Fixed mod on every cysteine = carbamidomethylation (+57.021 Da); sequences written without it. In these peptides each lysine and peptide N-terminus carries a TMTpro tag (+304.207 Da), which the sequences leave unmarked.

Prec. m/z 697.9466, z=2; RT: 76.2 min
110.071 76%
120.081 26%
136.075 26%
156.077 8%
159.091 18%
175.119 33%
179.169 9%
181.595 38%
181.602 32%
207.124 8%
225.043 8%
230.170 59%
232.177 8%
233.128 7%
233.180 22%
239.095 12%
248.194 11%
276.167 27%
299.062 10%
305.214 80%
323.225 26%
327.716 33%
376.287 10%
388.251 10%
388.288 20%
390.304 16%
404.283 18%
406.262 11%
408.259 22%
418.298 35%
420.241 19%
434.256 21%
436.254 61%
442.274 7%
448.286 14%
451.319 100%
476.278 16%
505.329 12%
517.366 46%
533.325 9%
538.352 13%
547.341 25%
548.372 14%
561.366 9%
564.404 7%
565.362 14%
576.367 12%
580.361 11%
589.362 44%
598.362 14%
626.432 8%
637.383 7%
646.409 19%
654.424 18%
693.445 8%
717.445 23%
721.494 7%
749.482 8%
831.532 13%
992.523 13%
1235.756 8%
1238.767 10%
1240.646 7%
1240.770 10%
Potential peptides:
#1 T[+27.9949]IVAINK: 85%
Theoretical neutral mass: 1393.8790 Da; Backbone bonds with an ion: 6 of 6; Taxon: Mus musculus
Marked peaks: cleaved tag = 305.214; a1 = 406.262; b1 = 434.256; y1 = 451.319; b2 = 547.341; y2 = 565.362; b3 = 646.409; b4 = 717.445; y4 = 749.482; y5-17 = 831.532

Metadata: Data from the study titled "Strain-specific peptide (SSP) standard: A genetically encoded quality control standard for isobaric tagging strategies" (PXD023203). The biological source of the sample is Mus musculus. A TMTpro 16-plex reference sample built from liver proteomes of eight genetically divergent mouse strains serves as a standard to measure reporter-ion interference, using peptides carrying strain-specific missense variants. The same mixed standard was injected in triplicate with three acquisition methods (high-resolution MS2, SPS-MS3, real-time-search MS3), each with and without FAIMS ion mobility. Conditions of this sample: material: liver; mixed channels: liver from 8 mouse strains (129S1/SvImJ, A/J, C57BL/6J, CAST/EiJ, NOD/ShiLtJ, NZO/HlLtJ, PWK/PhJ, WSB/EiJ). The proteins had been digested by trypsin. Fragment spectra were generated by HCD and measured on Orbitrap Eclipse.